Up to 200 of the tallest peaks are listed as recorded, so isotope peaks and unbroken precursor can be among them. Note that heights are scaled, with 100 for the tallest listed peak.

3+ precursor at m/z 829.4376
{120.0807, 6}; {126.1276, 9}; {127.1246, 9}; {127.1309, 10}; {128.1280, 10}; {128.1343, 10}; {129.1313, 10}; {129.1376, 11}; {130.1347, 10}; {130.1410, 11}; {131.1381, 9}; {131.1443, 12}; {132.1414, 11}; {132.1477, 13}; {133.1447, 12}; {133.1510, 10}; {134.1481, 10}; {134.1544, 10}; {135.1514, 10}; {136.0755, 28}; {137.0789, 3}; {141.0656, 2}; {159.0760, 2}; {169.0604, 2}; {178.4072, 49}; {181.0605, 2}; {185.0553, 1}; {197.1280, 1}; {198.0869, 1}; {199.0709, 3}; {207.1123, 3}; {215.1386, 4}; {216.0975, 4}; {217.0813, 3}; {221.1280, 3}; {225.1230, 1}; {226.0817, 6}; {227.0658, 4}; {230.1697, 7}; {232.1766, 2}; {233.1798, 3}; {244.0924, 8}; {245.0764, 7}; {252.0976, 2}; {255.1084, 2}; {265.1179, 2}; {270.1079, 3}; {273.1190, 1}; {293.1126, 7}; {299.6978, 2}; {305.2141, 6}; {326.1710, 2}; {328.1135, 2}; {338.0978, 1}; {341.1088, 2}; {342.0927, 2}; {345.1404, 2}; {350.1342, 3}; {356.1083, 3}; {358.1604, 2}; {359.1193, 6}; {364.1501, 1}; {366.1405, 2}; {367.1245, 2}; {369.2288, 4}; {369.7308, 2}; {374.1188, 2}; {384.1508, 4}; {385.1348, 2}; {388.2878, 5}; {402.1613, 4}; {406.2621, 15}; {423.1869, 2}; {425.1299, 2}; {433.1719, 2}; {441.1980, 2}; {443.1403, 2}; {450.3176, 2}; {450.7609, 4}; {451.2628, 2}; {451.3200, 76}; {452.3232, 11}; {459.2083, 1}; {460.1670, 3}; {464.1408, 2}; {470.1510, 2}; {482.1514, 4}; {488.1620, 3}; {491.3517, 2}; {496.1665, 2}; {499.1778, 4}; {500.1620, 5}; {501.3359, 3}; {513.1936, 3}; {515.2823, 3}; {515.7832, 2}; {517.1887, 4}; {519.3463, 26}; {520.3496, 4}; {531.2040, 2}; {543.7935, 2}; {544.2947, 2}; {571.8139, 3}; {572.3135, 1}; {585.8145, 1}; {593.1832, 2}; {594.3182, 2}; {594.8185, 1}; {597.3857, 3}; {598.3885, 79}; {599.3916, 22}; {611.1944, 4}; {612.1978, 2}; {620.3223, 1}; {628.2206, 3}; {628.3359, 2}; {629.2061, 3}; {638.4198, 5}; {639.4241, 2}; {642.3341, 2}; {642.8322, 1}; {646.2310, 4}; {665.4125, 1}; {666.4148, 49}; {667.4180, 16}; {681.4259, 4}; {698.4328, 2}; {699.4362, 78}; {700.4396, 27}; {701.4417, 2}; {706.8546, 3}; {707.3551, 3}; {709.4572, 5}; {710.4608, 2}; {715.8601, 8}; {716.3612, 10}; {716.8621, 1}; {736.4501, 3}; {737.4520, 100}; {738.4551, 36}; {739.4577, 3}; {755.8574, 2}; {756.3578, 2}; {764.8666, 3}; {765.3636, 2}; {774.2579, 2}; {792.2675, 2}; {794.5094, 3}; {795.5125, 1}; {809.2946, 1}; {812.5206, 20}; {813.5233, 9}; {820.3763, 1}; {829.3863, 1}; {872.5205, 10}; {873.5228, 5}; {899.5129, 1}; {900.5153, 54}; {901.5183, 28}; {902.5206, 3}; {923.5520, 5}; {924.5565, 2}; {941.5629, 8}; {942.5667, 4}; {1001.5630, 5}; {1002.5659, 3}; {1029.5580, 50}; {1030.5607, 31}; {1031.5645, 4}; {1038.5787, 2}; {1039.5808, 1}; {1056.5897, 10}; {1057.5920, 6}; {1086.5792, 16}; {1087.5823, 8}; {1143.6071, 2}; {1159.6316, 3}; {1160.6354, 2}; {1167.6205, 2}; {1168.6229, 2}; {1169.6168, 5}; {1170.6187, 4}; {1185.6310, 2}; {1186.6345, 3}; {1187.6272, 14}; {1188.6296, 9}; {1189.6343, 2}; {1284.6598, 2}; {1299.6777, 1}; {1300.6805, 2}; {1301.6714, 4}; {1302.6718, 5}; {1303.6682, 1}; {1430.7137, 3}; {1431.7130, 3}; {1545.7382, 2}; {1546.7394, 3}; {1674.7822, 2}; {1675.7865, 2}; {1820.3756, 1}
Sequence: (tmtpro)-TLFAYEGTNEDELTFK(tmtpro)
Estimated confidence: 0.99
Runners-up: none found
PTMs: a TMTpro tag on the N-terminus and a TMTpro tag on K16
Chemical formula: C101[13C]14H174N20[15N]4O36
Precursor error: +1.4 ppm
Bond coverage: 15 of 15
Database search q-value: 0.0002
Protein's organism: Homo sapiens
Order not fixed by the main ion series: none
Assignments: 120.0807 Imm-F, 126.1276 tag reporter, 127.1246 tag reporter, 127.1309 tag reporter, 128.1280 tag reporter, 128.1343 tag reporter, 129.1313 tag reporter, 129.1376 tag reporter, 130.1347 tag reporter, 130.1410 tag reporter, 131.1381 tag reporter, 131.1443 tag reporter, 132.1414 tag reporter, 132.1477 tag reporter, 133.1447 tag reporter, 133.1510 tag reporter, 134.1481 tag reporter, 134.1544 tag reporter, 135.1514 tag reporter, 136.0755 Imm-Y, 137.0789 Imm-Y M+1, 141.0656 internal-GT-H2O, 159.0760 internal-GT, 197.1280 internal-LT-H2O, 198.0869 internal-TN-H2O, 215.1386 internal-LT, 216.0975 internal-TN, 217.0813 internal-ED-CO, 226.0817 internal-NE-H2O, 227.0658 internal-ED-H2O, 244.0924 internal-NE, 245.0764 internal-ED, 255.1084 internal-GTN-H2O, 265.1179 internal-YE-CO, 273.1190 internal-GTN, 293.1126 internal-YE, 299.6978 y2++, 305.2141 intact tag, 341.1088 internal-NED-H2O, 345.1404 internal-TNE, 350.1342 internal-YEG, 356.1083 internal-EDE-H2O, 358.1604 internal-DEL, 359.1193 internal-NED, 364.1501 internal-AYE, 374.1188 internal-EDE, 402.1613 internal-EGTN, 406.2621 b1+, 451.3200 y1+, 452.3232 y1+ M+1, 459.2083 internal-DELT, 460.1670 internal-TNED, 488.1620 internal-NEDE, 491.3517 a2+, 501.3359 b2-H2O+, 519.3463 b2+, 520.3496 b2+ M+1, 598.3885 y2+, 599.3916 y2+ M+1, 638.4198 a3+, 639.4241 a3+ M+1, 666.4148 b3+, 667.4180 b3+ M+1, 681.4259 y3-H2O+, 699.4362 y3+, 700.4396 y3+ M+1, 701.4417 y3+ M+2, 709.4572 a4+, 710.4608 a4+ M+1, 737.4520 b4+, 738.4551 b4+ M+1, 739.4577 b4+ M+2, 794.5094 y4-H2O+, 795.5125 y4-H2O+ M+1, 812.5206 y4+, 813.5233 y4+ M+1, 872.5205 a5+, 873.5228 a5+ M+1, 900.5153 b5+, 901.5183 b5+ M+1, 902.5206 b5+ M+2, 923.5520 y5-H2O+, 924.5565 y5-H2O+ M+1, 941.5629 y5+, 942.5667 y5+ M+1, 1001.5630 a6+, 1002.5659 a6+ M+1, 1029.5580 b6+, 1030.5607 b6+ M+1, 1031.5645 b6+ M+2, 1038.5787 y6-H2O+, 1039.5808 y6-H2O+ M+1, 1056.5897 y6+, 1057.5920 y6+ M+1, 1086.5792 b7+, 1087.5823 b7+ M+1, 1159.6316 a8+, 1160.6354 a8+ M+1, 1167.6205 y7-H2O+, 1168.6229 y7-H2O+ M+1, 1169.6168 b8-H2O+, 1170.6187 b8-H2O+ M+1, 1185.6310 y7+, 1187.6272 b8+, 1188.6296 b8+ M+1, 1189.6343 b8+ M+2, 1299.6777 y8+, 1300.6805 y8+ M+1, 1301.6714 b9+, 1302.6718 b9+ M+1, 1303.6682 b9+ M+2, 1430.7137 b10+, 1431.7130 b10+ M+1, 1545.7382 b11+, 1546.7394 b11+ M+1, 1674.7822 b12+, 1675.7865 b12+ M+1

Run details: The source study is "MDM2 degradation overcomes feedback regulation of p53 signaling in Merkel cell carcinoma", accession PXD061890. The material is from Homo sapiens. Proteins were subjected to digestion with trypsin. The peptide ions were fragmented by HCD; the mass spectrometer was Orbitrap Fusion Lumos.